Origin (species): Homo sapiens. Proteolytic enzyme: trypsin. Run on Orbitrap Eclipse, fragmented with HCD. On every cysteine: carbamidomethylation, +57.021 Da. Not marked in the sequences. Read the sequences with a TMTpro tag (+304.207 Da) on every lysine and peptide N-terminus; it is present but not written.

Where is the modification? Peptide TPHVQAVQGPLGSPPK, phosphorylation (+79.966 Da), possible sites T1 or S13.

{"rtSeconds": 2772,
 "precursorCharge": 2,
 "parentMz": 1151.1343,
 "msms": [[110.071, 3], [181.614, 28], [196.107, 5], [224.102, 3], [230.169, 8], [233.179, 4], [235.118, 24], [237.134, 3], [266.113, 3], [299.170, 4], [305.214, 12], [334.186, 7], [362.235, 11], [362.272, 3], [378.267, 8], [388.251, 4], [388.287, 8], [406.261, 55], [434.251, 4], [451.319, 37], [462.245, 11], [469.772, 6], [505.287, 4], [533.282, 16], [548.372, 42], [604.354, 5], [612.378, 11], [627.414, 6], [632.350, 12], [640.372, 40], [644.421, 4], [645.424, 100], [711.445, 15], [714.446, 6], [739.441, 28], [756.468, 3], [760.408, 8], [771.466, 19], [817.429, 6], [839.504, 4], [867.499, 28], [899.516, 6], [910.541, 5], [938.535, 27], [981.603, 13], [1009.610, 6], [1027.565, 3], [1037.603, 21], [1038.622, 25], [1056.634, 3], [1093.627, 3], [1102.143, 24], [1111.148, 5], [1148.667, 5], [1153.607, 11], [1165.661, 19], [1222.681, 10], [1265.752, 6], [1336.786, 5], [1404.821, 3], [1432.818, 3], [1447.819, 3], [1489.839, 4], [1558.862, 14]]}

Placement on S13 fits b1 at 406.261, b3 at 640.372 and b5 at 867.499; placement on T1 does not. It sits on S13: TPHVQAVQGPLGS(+79.97)PPK.

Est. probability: 99%
What each peak is:
mz,ion
645.42,y3
406.26,b1
548.37,y2
640.37,b3
451.32,y1
867.50,b5
739.44,b4
938.54,b6
1038.62,y8-H3PO4
1102.14,parent-H3PO4++
235.12,internal PH
1037.60,b7
771.47,y5-H3PO4
1165.66,b8
533.28,internal PHVQA
711.45,a4
1558.86,b13-H3PO4
981.60,y7-H3PO4
305.21,whole tag
632.35,internal PHVQAV
612.38,a3
462.25,internal PHVQ
1222.68,b9
378.27,a1
334.19,internal PHV
627.41,y3-H2O
714.45,y4-H3PO4
1265.75,y10-H3PO4
1009.61,a7
899.52,y15-H3PO4++
910.54,a6
1336.79,y11-H3PO4
299.17,internal VQA
839.50,a5
1489.84,b12
1404.82,a11
1432.82,b11
237.13,internal HV
110.07,immonium H